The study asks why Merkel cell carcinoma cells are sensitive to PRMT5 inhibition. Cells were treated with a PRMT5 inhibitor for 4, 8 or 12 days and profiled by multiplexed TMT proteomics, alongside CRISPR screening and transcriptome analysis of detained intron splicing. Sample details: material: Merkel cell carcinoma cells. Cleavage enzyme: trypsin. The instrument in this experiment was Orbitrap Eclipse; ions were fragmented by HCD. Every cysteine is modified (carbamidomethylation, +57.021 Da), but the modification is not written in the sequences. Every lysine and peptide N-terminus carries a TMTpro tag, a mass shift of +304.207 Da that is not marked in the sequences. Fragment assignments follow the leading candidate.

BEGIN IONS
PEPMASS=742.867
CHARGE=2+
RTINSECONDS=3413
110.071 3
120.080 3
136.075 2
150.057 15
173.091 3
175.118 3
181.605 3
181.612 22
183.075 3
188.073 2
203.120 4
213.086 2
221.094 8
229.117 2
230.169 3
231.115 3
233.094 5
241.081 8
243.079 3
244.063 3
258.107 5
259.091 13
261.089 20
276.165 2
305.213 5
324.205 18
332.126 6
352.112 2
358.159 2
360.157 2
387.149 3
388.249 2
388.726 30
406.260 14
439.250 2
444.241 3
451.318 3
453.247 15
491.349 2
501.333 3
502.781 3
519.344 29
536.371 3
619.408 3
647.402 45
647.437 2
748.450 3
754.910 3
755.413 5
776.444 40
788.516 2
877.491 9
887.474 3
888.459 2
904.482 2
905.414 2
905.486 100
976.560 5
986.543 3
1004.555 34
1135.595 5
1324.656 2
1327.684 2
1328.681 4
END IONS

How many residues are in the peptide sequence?
It has 10 residues.

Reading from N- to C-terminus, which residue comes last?
M, that is, methionine.

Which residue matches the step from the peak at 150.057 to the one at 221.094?
Difference 71.037, in line with alanine (A) (residue mass 71.037).

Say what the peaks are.
150.057 is y1; 221.094 is y2; 406.260 is b1; 519.344 is b2; 647.402 is b3; 776.444 is b4; 905.486 is b5; 1004.555 is b6; 1135.595 is b7; 332.126 is y3-H2O; 501.333 is b2-H2O; 887.474 is b5-H2O; 888.459 is b5-NH3; 986.543 is b6-H2O; 491.349 is a2; 619.408 is a3; 748.450 is a4; 877.491 is a5; 976.560 is a6; 203.120 is internal-VM-CO; 229.117 is internal-EV; 231.115 is internal-VM; 233.094 is internal-ME-CO; 241.081 is internal-EE-H2O; 243.079 is internal-ME-H2O; 258.107 is internal-QE; 259.091 is internal-EE; 261.089 is internal-ME; 358.159 is internal-EEV; 360.157 is internal-EVM; 387.149 is internal-QEE; 305.213 is intact tag

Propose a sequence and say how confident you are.
TLQEEVMEAM (0.99)

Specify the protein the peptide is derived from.
Large ribosomal subunit protein uL24m (MRPL24, Q96A35), residues 193 to 202.

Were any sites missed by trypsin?
None.

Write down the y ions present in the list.
y1 and y2.

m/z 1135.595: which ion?
m/z 1135.595, ion b7, the first 7 residues (TLQEEVM), charge 1+.